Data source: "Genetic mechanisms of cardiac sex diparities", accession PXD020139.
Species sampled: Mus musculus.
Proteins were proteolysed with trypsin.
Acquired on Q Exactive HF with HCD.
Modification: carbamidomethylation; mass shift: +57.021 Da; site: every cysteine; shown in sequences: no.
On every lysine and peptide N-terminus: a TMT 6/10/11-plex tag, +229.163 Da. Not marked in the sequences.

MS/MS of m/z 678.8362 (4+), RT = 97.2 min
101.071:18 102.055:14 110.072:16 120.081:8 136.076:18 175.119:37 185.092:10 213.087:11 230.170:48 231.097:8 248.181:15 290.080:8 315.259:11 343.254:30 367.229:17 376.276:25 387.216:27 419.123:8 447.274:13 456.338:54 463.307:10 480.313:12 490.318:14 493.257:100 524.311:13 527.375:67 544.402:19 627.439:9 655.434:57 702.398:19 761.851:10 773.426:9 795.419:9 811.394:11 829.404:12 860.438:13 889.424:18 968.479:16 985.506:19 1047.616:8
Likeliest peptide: ILAQM[Oxidation]TGTEYMQDPDEEALRR
Chance of being right: 80%
Could also be: ILAQMTGTEYM[Oxidation]QDPDEEALRR (confidence 10%)
The peaks do not settle the modification site.
Protein: LIM domain-binding protein 3 (Ldb3, Q9JKS4)
Species: Mus musculus
Measured neutral mass: 2711.316 Da
Assignments, assuming the first: {"101.071": "Imm-Q", "102.055": "Imm-E", "136.076": "Imm-Y", "175.119": "y(1)", "185.092": "internal DP-CO", "213.087": "internal DP", "230.170": "cleaved tag", "231.097": "internal TE", "315.259": "a(1)", "343.254": "b(1)", "387.216": "y(6)^2", "456.338": "b(2)", "493.257": "y(8)^2", "527.375": "b(3)", "627.439": "a(4)", "655.434": "b(4)", "761.851": "y(12)^2", "773.426": "y(6)", "968.479": "y(8)-NH3", "985.506": "y(8)"}